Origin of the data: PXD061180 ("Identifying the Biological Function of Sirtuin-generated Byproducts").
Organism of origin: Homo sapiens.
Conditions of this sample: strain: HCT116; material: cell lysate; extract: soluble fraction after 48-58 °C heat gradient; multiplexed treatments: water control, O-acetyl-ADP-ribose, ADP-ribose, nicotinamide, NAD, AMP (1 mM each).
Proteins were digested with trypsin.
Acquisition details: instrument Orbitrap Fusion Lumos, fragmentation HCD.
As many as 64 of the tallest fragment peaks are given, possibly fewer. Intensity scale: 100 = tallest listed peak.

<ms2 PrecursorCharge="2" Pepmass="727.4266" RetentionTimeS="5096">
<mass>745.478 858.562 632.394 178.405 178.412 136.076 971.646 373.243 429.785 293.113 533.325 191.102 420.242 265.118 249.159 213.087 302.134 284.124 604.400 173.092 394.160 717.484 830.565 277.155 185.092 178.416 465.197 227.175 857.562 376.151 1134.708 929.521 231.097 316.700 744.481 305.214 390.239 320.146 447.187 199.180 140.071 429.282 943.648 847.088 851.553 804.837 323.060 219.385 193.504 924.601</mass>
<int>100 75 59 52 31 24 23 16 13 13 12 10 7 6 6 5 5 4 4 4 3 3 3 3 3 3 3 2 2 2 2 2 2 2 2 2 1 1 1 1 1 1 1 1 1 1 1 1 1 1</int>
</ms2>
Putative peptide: [+304.2071]-DLVILLYETA [0.99]
Modifications: a TMTpro tag on the N-terminus
Elemental formula: C62[13C]7H113N11[15N]2O20
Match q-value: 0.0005
Precursor neutral mass: 1452.839 Da
Peptide ends: one end was not made by the enzyme
Marked peaks: imm. Y = 136.076; y2-H2O = 173.092; y2 = 191.102; IL-CO internal = 199.180; ET-H2O internal = 213.087; IL internal = 227.175; ET internal = 231.097; LY-CO internal = 249.159; YE-CO internal = 265.118; LY internal = 277.155; YE internal = 293.113; y3-H2O = 302.134; cleaved tag = 305.214; y3 = 320.146; YET-H2O internal = 376.151; LLY internal = 390.239; YET internal = 394.160; b1 = 420.242; y4-H2O = 465.197; b2 = 533.325; a3 = 604.400; b3 = 632.394; a4 = 717.484; b4 = 745.478; a5 = 830.565; b5 = 858.562; a6 = 943.648; b6 = 971.646; b7 = 1134.708